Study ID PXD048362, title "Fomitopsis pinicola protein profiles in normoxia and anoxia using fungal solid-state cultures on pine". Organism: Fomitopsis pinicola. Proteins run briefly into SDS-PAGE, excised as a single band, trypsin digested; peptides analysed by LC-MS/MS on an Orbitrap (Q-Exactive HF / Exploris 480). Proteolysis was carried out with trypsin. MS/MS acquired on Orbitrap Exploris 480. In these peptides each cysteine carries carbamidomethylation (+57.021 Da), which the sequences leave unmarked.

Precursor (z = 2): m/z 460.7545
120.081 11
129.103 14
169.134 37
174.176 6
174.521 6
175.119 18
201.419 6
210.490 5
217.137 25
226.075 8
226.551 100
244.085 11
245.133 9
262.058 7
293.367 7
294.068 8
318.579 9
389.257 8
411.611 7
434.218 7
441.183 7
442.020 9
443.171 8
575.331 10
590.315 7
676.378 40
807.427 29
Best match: IMTWTLR, confident, 99%
Mods: none
Calculated mass: 919.4950 Da
Precursor mass error: -0.6 ppm
Bonds covered: 5 of 6
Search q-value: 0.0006
Protein match: Succinate dehydrogenase [ubiquinone] cytochrome b small subunit (FOMPIDRAFT_1037709, S8FHQ6)
Measured neutral mass: 919.494 Da
Order taken from the database: T5-L6
Assigned peaks: y5 at 676.378 | y6 at 807.427 | a2 at 217.137 | y1 at 175.119 | y4 at 575.331 | b2 at 245.133 | y3 at 389.257